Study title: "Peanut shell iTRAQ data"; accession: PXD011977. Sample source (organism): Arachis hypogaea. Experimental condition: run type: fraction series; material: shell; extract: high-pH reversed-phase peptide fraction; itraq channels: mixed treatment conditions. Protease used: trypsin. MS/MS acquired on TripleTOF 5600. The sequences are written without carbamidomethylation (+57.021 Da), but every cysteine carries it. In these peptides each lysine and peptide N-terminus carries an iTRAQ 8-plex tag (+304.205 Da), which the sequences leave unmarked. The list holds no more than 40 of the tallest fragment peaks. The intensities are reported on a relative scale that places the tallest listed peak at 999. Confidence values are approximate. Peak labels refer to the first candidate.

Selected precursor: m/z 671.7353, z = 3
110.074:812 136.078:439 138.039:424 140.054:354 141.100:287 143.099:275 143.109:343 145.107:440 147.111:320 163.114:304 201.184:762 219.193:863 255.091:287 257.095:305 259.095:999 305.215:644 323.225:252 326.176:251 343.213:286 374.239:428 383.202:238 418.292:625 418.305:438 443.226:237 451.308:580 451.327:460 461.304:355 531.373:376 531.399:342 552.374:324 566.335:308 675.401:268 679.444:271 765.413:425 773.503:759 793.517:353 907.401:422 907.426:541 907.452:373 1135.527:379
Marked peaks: 110.074 H immonium | 305.215 intact tag | 418.292 b1 | 451.327 y1 | 531.373 b2 | 552.374 y2 | 773.503 b4 | 793.517 y4
Peptide: IILEPGVGHQITK (0.99)
Molecular formula: C78[13C]14H157N23[15N]2O24
Calculated monoisotopic mass: 2012.2244 Da
Cleavages seen: 6 of 12
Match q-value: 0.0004
Precursor neutral mass: 2012.184 Da
Residues the ladder does not order: L3-E4, P5-H9, Q10-I11